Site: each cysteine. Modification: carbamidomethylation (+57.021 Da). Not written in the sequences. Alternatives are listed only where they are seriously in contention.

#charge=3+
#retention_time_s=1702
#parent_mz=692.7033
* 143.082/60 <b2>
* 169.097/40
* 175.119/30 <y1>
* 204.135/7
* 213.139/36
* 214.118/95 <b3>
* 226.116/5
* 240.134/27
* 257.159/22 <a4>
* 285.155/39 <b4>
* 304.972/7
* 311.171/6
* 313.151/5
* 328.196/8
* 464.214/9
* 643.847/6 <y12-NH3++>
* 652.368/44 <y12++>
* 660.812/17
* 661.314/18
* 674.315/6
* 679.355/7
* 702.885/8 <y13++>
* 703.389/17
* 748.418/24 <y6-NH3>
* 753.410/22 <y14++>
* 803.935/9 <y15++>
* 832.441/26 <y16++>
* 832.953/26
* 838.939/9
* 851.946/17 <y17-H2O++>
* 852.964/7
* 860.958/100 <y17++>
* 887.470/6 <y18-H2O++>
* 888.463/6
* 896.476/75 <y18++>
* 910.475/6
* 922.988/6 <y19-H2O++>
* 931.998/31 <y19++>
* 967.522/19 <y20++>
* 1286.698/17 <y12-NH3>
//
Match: AAAAAGGTTTPSGPTVPSHLRR (strong)
Modifications: none; Elemental formula: C87H146N30O29; Theoretical neutral mass: 2075.0872 Da; Intensity explained: 71%; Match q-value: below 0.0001; Stretches of unproven order: P11-R21

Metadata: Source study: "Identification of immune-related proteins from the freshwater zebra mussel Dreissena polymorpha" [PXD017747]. Species: Dreissena polymorpha. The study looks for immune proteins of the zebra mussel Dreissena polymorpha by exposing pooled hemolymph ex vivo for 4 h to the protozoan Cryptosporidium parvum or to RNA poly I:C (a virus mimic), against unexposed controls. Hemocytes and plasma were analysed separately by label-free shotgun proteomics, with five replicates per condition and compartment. The digest was prepared with trypsin. Spectra were acquired on Q Exactive HF.